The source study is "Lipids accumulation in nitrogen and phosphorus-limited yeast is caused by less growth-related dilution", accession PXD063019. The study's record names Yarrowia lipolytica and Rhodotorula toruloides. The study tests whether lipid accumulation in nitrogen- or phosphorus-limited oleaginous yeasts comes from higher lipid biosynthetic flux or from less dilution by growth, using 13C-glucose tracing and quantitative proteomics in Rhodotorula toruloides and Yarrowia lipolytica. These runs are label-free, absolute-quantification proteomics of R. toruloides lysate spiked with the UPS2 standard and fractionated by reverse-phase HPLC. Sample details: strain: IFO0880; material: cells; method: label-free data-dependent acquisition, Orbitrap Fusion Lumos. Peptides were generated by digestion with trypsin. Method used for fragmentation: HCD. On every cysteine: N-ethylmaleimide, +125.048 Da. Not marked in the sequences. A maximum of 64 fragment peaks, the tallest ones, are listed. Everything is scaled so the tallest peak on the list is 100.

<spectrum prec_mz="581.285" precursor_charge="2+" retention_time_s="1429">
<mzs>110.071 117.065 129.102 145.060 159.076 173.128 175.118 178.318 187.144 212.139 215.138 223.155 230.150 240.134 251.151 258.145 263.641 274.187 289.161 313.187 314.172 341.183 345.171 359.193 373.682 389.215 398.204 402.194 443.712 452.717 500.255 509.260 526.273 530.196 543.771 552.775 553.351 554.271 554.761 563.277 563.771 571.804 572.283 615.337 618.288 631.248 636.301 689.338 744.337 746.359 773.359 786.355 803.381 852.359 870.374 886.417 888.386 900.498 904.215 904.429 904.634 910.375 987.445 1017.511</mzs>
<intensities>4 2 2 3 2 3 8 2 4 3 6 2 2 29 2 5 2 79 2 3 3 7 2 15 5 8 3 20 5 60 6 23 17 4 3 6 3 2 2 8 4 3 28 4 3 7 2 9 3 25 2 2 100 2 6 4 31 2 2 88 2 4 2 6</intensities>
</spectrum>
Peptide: GSLTGGYHDVR
Estimated confidence: confident, 99%
Modifications: none
Monoisotopic mass: 1160.5574 Da
Matched intensity: 89%
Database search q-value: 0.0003
Residues whose order the peaks leave open: none
Peak identities: [(803.38, "y7"), (904.43, "y8"), (274.19, "y2"), (452.72, "y8++"), (888.39, "b9"), (240.13, "b3-H2O"), (572.28, "precursor-H2O++"), (746.36, "y6"), (509.26, "y9++"), (402.19, "y7++"), (526.27, "y4"), (359.19, "b4"), (689.34, "y5"), (389.22, "y3"), (175.12, "y1"), (341.18, "b4-H2O"), (500.26, "y9-H2O++"), (870.37, "b9-H2O"), (552.78, "y10++"), (1017.51, "y9"), (215.14, "internal LT"), (373.68, "y6++"), (443.71, "y8-H2O++"), (258.15, "b3"), (886.42, "y8-H2O"), (110.07, "H immonium"), (187.14, "internal LT-CO"), (145.06, "b2"), (618.29, "b7-H2O"), (398.20, "b5-H2O"), (543.77, "y10-H2O++"), (345.17, "y5++"), (773.36, "b8"), (987.45, "b10"), (230.15, "a3"), (117.07, "a2"), (786.36, "y7-NH3"), (159.08, "internal TG"), (636.30, "b7")]